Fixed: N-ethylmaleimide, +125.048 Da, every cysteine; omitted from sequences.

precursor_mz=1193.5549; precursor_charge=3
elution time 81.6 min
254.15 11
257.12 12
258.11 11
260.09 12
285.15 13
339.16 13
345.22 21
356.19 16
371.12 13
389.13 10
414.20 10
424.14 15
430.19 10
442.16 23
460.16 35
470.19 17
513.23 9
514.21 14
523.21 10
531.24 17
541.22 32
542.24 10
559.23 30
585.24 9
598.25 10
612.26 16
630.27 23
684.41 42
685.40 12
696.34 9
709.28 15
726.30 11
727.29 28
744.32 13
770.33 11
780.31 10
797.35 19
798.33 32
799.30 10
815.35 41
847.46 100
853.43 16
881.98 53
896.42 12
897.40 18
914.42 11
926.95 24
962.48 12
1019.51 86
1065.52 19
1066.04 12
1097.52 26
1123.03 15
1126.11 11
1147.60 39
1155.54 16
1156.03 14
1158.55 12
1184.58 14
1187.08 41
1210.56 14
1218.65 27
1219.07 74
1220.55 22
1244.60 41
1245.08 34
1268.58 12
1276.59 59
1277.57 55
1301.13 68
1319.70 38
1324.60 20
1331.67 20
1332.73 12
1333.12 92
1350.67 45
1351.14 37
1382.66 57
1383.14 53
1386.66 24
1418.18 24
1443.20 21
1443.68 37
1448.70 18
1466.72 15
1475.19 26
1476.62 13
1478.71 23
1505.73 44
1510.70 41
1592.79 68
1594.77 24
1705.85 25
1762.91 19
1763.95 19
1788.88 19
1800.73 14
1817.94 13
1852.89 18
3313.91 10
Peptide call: AEGSDVANAVLDGADCIM[+15.9949]LSGETAKGDYPLEAVR
ID confidence: 99%
Chemical formula: C150H240N40O57S2 | Theoretical neutral mass: 3577.6552 Da | Precursor error: -3.5 ppm | Intensity explained: 61% | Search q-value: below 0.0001 | Order taken from the database: A1-G3, S4-D5, G13-D15, C16-I17, S20-E22, P29-E31, A32-R34
Fragment ions: y(3) (345.22); y(6) (684.41); y(7) (847.46); y(8) (962.48); y(9) (1019.51); y(10) (1147.60); y(11) (1218.65); y(12) (1319.70); y(15) (1592.79); y(16) (1705.85); y(16)^2 (853.43); y(17) (1852.89); y(17)^2 (926.95); y(19)^2 (1097.52); y(22)^2 (1219.07); y(23)^2 (1276.59); y(24)^2 (1333.12); y(25)^2 (1382.66); y(26)^2 (1418.18); y(27)^2 (1475.19); y(28)^2 (1510.70); b(3) (258.11); b(5) (460.16); b(6) (559.23); b(7) (630.27); b(8) (744.32); b(9) (815.35); b(10) (914.42); y(22)-CH4SO^2 (1187.08); y(22)-NH3^2 (1210.56); y(24)-CH4SO^2 (1301.13); y(24)-NH3^2 (1324.60); y(27)-CH4SO^2 (1443.20); y(28)-CH4SO^2 (1478.71); b(5)-H2O (442.16); b(6)-H2O (541.22); b(7)-H2O (612.26); b(8)-H2O (726.30); b(8)-NH3 (727.29); b(9)-H2O (797.35); b(9)-NH3 (798.33); b(10)-H2O (896.42); b(10)-NH3 (897.40); a(6) (531.24); internal-ANA (257.12); internal-GSD (260.09); internal-VAN (285.15); internal-VANA (356.19); internal-EGSD (389.13)

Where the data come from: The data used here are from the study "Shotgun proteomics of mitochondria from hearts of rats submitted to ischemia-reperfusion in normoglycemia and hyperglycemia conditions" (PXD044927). Sample source (organism): Rattus norvegicus. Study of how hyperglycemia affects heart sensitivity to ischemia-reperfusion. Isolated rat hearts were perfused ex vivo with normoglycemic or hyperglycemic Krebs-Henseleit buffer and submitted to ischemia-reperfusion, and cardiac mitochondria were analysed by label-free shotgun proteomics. Sample details: material: cardiac mitochondria; treatment: ex vivo ischemia-reperfusion; medium: hyperglycemic Krebs-Henseleit buffer. The digest was prepared with trypsin. Measured on Q Exactive HF.